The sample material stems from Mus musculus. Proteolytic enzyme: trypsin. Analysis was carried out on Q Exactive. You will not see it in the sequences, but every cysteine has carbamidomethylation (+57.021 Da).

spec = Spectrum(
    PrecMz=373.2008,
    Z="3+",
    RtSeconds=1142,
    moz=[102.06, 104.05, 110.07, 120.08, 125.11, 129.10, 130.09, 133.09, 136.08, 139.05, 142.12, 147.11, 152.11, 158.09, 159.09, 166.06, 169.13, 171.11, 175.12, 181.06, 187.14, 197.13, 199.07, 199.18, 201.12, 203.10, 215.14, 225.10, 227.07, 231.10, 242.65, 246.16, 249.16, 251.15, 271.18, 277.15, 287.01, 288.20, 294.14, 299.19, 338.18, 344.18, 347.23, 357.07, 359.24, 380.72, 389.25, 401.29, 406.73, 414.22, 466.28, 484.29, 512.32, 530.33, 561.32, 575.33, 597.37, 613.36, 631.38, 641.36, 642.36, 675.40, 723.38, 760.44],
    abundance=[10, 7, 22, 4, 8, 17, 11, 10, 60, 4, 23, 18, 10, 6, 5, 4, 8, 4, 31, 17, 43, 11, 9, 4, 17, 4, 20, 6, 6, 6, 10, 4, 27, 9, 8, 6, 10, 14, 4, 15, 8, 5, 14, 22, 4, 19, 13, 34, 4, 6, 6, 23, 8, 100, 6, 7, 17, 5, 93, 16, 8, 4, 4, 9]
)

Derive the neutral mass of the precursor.
1116.581 Da [(m/z − 1.00728) × 3].

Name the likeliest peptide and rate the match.
EDLYLHSLK
ID confidence: 0.99

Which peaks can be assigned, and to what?
147.11 y1+ | 347.23 y3+ | 484.29 y4+ | 242.65 y4++ | 597.37 y5+ | 299.19 y5++ | 760.44 y6+ | 380.72 y6++ | 129.10 y1-H2O+ | 130.09 y1-NH3+ | 466.28 y4-H2O+ | 227.07 b2-H2O+ | 102.06 a1+ | 338.18 int. LHS | 414.22 int. YLH | 110.07 imm H | 136.08 imm Y

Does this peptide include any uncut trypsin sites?
Zero.

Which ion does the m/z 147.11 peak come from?
Peak at m/z 147.11, assigned y1+: the last residue (K), charge 1+.

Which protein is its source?
Transcobalamin-2 (Tcn2, O88968), residues 69 to 77.

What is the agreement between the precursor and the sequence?
The error is -0.9 ppm, given a calculated m/z of 373.2011.